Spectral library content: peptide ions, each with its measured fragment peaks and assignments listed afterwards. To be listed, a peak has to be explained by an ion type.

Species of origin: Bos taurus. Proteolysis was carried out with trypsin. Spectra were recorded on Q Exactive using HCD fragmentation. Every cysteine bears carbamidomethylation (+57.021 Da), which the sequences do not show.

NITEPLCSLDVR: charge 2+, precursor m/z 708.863
173.128 (314) (SL-28 internal)
175.119 (90) (y1)
183.113 (107) (SL-18 internal)
187.144 (125) (IT-28 internal)
197.129 (56) (IT-18 internal)
200.139 (883) (a2)
201.123 (142) (SL internal)
215.139 (155) (IT internal)
227.103 (71) (EP internal)
228.135 (465) (b2)
274.187 (350) (y2)
311.170 (178) (b3-18)
329.182 (84) (b3)
440.214 (60) (b4-18)
480.253 (238) (y8^2)
589.329 (58) (y5)
686.318 (52) (PLCSLD internal)
749.367 (101) (y6)
959.498 (1000) (y8)
1070.532 (69) (y9-18)
1088.548 (162) (y9)
1189.588 (625) (y10)
Est. probability: 0.99

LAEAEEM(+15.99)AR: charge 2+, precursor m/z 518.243
157.134 (847) (a2)
173.092 (152) (AE-28 internal)
175.119 (243) (y1)
185.129 (908) (b2)
201.087 (265) (AE internal)
246.156 (101) (y2)
314.171 (173) (b3)
393.194 (211) (y3)
522.238 (211) (y4)
651.274 (370) (y5)
658.317 (555) (y6-64)
722.313 (741) (y6)
787.358 (524) (y7-64)
833.345 (183) (y7-18)
851.355 (1000) (y7)
858.393 (178) (y8-64)
922.389 (351) (y8)
Est. probability: 0.99

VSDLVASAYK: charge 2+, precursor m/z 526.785
147.113 (656) (y1)
159.113 (464) (a2)
187.107 (582) (b2)
284.126 (409) (b3-18)
302.135 (460) (b3)
310.176 (204) (y2)
316.151 (247) (SDL internal)
415.218 (179) (b4)
468.244 (409) (y4)
539.285 (802) (y5)
638.350 (555) (y6)
751.433 (392) (y7)
866.465 (1000) (y8)
953.494 (967) (y9)
Est. probability: 0.99

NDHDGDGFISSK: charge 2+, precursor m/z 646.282
147.113 (272) (y1)
216.134 (79) (y2-18)
234.145 (344) (y2)
253.093 (143) (DH internal)
321.177 (542) (y3)
349.125 (186) (b3-18)
367.135 (156) (b3)
434.262 (149) (y4)
482.161 (178) (b4)
522.741 (76) (y10-18^2)
531.747 (1000) (y10^2)
580.256 (57) (y11-18^2)
589.260 (187) (y11^2)
637.281 (320) (parent-18^2)
637.765 (522) (parent-17^2)
654.211 (104) (b6)
792.390 (77) (y8-18)
810.398 (337) (y8)
841.278 (104) (b8-17)
858.303 (333) (b8)
925.430 (543) (y9)
971.385 (190) (b9)
1040.398 (73) (b10-18)
1058.428 (68) (b10)
1062.491 (91) (y10)
Est. probability: 0.99